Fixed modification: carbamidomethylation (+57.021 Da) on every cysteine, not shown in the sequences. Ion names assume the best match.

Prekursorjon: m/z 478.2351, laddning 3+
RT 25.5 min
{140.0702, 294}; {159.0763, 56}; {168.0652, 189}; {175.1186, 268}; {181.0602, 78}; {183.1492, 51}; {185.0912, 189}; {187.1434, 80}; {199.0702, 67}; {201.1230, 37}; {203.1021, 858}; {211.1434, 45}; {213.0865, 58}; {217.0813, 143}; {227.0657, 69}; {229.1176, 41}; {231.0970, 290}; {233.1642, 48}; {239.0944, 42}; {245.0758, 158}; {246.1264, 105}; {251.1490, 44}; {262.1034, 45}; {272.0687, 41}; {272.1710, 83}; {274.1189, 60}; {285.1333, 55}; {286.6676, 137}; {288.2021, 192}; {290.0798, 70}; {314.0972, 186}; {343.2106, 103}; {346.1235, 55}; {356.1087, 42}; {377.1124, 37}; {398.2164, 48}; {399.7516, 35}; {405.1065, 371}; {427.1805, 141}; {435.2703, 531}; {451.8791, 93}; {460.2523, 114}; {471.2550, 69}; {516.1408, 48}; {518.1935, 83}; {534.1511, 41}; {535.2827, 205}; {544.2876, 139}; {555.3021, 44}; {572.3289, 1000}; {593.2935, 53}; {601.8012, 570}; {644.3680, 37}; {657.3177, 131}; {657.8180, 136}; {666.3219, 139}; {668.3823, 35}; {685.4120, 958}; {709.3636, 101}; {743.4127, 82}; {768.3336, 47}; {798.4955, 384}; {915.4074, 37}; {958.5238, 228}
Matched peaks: y1 +R = 175.1186 | y2 +L = 288.2021 | y3 +F = 435.2703 | y4 +H = 572.3289 | y4(2+) = 286.6676 | y5 +L = 685.4120 | y5(2+) = 343.2106 | y6 +I = 798.4955 | y6(2+) = 399.7516 | y7 +C = 958.5238 | y8(2+) +E = 544.2876 | y9(2+) +D = 601.8012 | y10(2+) +Q(+0.98) = 666.3219 | b2 +TQ(+0.98) = 231.0970 | b3 +D = 346.1235 | y4-NH3 = 555.3021 | y5-NH3 = 668.3823 | y7-NH3(2+) = 471.2550 | y8-H2O(2+) = 535.2827 | y9-NH3(2+) = 593.2935 | y10-H2O(2+) = 657.3177 | b2-H2O = 213.0865 | a2 = 203.1021 | int Q(+0.98)D-CO = 217.0813 | int Q(+0.98)D = 245.0758 | int CI-CO = 246.1264 | int LH = 251.1490 | int EC-H2O = 272.0687 | int CI = 274.1189 | int HF = 285.1333 | int EC = 290.0798 | int LHF = 398.2164 | int DEC = 405.1065 | int DECI = 518.1935 | int Q(+0.98)DEC = 534.1511 | y10-H2O(2+) M+1 = 657.8180
Putative peptide: TQ(+0.98)DECILHFLR (high, 99%)
Modified residues: deamidation on Q2 | Bonds covered: 10 of 10 | Observed mass: 1431.683 Da | Residues the ladder does not order: none

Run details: The sample was sourced from Homo sapiens. The sample: run type: fraction series; strain: Jurkat; material: cell lysate; extract: ubiquitinated peptides (COFRADIC enrichment); method: Q Exactive. Peptides were produced with trypsin as the protease. Precursors were fragmented using HCD.